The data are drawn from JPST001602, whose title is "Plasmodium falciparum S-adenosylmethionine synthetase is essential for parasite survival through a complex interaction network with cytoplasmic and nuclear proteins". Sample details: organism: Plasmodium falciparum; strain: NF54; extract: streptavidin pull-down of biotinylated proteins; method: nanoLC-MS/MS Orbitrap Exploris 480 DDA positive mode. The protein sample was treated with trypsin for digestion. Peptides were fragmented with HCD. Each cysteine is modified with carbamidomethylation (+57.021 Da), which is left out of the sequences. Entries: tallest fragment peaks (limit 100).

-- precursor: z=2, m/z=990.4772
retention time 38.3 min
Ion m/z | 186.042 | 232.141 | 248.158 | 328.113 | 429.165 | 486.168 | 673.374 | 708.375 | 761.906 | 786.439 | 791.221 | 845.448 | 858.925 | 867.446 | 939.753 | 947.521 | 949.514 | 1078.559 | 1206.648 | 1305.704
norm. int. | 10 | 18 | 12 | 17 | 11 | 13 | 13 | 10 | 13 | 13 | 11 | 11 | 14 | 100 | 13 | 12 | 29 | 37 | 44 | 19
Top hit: MDPDDTVKEYIQEAIGR (firm, 99%)
Mods: none | Elemental formula: C84H134N22O31S | Calculated monoisotopic mass: 1978.9306 Da | Intensity explained: 75% | Bond coverage: 8 of 16
Matched peaks:
232.141 → y2
673.374 → y6
786.439 → y7
949.514 → y8
1078.559 → y9
1206.648 → y10
1305.704 → y11
867.446 → y15^2
858.925 → y15-17^2
328.113 → internal DPD
429.165 → internal PDDT